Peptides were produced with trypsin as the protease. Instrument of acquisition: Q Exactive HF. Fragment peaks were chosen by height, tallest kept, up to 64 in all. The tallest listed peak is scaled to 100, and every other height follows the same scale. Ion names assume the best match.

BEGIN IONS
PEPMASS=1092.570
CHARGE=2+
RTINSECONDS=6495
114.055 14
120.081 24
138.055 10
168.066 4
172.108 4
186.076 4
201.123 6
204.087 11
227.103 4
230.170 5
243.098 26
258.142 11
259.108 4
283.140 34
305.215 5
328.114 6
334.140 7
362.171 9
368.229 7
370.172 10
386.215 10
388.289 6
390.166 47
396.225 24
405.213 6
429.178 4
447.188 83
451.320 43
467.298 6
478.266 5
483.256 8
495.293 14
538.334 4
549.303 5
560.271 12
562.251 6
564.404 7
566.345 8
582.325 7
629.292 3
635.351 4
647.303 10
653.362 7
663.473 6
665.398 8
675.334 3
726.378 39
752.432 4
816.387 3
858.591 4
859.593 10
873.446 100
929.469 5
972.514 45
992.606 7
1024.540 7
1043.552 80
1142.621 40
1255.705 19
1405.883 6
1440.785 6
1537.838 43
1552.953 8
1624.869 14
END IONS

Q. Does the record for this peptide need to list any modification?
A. Yes, the peptide has acetylation on the N-terminus, carbamidomethylation on C15 and a TMTpro tag on K17.

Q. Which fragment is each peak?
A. y1 at 451.32; y2 at 566.35; y3 at 726.38; y4 at 873.45; y5 at 972.51; y6 at 1043.55; y7 at 1142.62; y8 at 1255.71; y10 at 1440.79; y11 at 1537.84; y12 at 1624.87; b1 at 114.06; b2 at 243.10; b3 at 390.17; b4 at 447.19; b5 at 560.27; b6 at 647.30; b4-H2O at 429.18; b6-H2O at 629.29; a3 at 362.17; internal-IS at 201.12; internal-GIS at 258.14; internal-PGQ at 283.14; internal-EFG at 334.14; internal-SPGQ at 370.17; internal-PGQL at 396.23; internal-FGIS at 405.21; internal-PGQLV at 495.29; Imm-F at 120.08; tag ion at 305.22

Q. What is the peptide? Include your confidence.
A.
1. (ac)-AEFGISPGQLVAVFC(cam)DK(tmtpro) - 99%

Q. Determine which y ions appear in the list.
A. y1, y2, y3, y4, y5, y6, y7, y8, y10, y11 and y12.

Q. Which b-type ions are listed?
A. b1, b2, b3, b4, b5 and b6.

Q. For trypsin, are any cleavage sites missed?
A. Count: 0.